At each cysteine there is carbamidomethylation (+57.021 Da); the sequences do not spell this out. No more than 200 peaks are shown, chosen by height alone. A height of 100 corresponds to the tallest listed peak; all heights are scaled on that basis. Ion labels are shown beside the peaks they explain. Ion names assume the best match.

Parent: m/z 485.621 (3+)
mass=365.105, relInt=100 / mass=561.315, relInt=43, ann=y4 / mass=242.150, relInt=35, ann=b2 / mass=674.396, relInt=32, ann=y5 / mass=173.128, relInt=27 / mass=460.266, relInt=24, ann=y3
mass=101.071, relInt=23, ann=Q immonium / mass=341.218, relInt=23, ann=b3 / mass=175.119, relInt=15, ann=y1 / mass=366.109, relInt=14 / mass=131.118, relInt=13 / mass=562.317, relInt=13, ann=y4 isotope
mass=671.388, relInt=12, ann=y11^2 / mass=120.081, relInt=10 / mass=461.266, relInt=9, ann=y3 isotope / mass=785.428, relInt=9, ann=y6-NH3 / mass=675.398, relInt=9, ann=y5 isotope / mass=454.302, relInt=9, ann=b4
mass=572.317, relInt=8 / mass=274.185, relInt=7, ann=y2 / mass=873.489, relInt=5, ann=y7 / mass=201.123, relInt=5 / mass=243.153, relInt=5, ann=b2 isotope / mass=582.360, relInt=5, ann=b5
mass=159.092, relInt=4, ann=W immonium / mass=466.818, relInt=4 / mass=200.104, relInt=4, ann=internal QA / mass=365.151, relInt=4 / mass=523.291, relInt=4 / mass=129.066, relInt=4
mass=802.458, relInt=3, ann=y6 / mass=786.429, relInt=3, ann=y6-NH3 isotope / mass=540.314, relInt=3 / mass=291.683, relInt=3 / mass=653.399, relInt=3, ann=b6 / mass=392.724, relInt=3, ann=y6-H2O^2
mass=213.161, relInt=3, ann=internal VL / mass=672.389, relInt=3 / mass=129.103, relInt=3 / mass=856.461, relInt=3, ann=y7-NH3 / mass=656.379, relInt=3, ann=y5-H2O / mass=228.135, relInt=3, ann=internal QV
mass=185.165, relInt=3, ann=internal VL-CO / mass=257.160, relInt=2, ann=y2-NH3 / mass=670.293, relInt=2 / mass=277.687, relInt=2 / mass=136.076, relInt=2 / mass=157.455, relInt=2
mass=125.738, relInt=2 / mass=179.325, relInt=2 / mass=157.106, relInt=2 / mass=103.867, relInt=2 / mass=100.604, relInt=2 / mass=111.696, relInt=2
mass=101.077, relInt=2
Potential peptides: {"LQVLQAQLTWVR": "very high, 99%"}
Mods: none
Chemical formula: C67H111N19O17
Calculated monoisotopic mass: 1453.8405 Da
Backbone bonds with an ion: 11 of 11
Protein: Macrophage receptor MARCO (MARCO, Q9UEW3)
Location: 113-124
Protein's organism: Homo sapiens
Order taken from the database: none

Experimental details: Sample origin: Homo sapiens. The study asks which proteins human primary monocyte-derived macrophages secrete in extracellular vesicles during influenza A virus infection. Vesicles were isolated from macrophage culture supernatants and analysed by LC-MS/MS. Experimental condition: material: extracellular vesicles from monocyte-derived macrophages. Protease used: trypsin. Fragmentation: HCD.